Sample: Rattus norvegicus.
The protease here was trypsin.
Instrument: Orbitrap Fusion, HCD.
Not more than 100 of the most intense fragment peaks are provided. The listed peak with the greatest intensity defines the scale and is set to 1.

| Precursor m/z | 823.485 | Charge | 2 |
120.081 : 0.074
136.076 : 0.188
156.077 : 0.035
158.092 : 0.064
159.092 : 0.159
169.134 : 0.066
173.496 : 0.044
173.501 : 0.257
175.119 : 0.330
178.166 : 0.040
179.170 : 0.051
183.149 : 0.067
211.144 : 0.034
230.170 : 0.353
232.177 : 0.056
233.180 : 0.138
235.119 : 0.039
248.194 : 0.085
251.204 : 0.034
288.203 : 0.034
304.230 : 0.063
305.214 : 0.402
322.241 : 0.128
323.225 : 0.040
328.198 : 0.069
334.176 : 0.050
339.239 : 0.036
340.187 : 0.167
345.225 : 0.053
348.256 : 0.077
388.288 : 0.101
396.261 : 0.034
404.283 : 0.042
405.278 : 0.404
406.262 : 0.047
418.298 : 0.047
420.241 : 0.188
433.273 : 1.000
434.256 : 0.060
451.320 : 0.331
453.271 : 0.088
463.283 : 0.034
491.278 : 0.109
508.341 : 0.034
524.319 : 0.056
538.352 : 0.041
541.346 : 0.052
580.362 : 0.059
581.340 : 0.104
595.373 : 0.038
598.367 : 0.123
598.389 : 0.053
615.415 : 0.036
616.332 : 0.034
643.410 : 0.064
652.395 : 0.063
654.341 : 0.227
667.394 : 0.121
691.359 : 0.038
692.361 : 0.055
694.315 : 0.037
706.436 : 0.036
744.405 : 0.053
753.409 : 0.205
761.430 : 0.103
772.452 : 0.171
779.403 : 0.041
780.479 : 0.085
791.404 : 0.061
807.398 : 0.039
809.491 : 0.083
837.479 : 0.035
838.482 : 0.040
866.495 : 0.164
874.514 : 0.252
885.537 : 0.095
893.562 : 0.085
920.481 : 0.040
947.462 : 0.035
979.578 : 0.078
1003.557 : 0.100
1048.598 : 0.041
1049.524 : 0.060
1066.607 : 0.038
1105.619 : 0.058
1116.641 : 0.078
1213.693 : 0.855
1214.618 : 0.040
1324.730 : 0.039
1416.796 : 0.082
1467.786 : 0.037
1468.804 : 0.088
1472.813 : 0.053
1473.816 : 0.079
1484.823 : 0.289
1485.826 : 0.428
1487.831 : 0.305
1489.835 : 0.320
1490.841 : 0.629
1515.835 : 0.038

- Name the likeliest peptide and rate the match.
  1. [+304.2071]-QPIEIYGPVGLR, very high

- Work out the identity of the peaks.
  - 136.076: immonium Y
- 158.092: y1-NH3
- 175.119: y1
- 288.203: y2
- 305.214: intact tag
- 328.198: y3-NH3
- 334.176: internal IYG
- 340.187: internal PIE
- 345.225: y3
- 405.278: a1
- 433.273: b1
- 453.271: internal PIEI
- 524.319: y5-NH3
- 541.346: y5
- 581.340: y6-NH3
- 598.367: y6
- 615.415: a3
- 616.332: internal PIEIY
- 643.410: b3
- 744.405: y7-NH3
- 761.430: y7
- 772.452: b4
- 874.514: y8
- 885.537: b5
- 1003.557: y9
- 1048.598: b6
- 1105.619: b7
- 1116.641: y10
- 1213.693: y11

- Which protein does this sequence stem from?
  Zinc phosphodiesterase ELAC protein 1 (Elac1, D3ZB91), residues 89 to 100.

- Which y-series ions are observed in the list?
  y1, y2, y3, y5, y6, y7, y8, y9, y10 and y11.

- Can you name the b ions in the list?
  b1, b3, b4, b5, b6 and b7.